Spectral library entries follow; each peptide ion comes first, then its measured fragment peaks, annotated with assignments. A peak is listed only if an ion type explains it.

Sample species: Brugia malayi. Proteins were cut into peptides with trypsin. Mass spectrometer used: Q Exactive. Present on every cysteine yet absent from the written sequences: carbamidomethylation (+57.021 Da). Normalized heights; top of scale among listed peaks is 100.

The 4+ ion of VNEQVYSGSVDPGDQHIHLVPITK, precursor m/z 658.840
101.071,"9" (imm Q);
102.055,"10" (imm E);
110.071,"35" (imm H);
129.102,"26" (y(1)-H2O);
130.086,"16" (y(1)-NH3);
136.076,"73" (imm Y);
145.061,"8" (internal-SG);
147.113,"21" (y(1));
159.113,"16" (internal-SV-CO);
169.097,"9" (internal-SV-H2O);
183.149,"20" (internal-PI-CO);
187.107,"10" (internal-SV);
197.092,"10" (b(2)-NH3);
211.144,"11" (internal-PI);
214.118,"27" (b(2));
215.102,"11" (internal-VD);
230.150,"8" (y(2)-H2O);
240.097,"8" (internal-EQ-H2O);
244.092,"12" (internal-NE);
248.160,"42" (y(2));
251.150,"8" (internal-HI);
258.108,"10" (internal-EQ);
270.108,"9" (internal-DPG);
312.191,"11" (internal-PIT);
343.160,"14" (b(3));
361.243,"6" (y(3));
372.150,"17" (internal-NEQ);
398.166,"7" (internal-PGDQ);
454.192,"9" (b(4)-NH3);
458.296,"58" (y(4));
471.219,"26" (b(4));
485.608,"56" (y(13)+++);
523.952,"12" (y(14)+++);
535.224,"17" (internal-PGDQH);
570.287,"18" (b(5));
648.309,"15" (internal-PGDQHI);
679.381,"8" (y(12)++);
679.882,"10" (y(12)++ isotope);
727.908,"100" (y(13)++);
733.350,"7" (b(6));
785.419,"30" (y(14)++);
785.923,"38" (y(14)++ isotope);
807.506,"9" (y(7));
834.953,"9" (y(15)++);
878.474,"9" (y(16)++);
946.422,"8" (b(9)-H2O);
950.503,"12" (y(18)++);
1032.026,"9" (y(19)++)
Certainty: 99%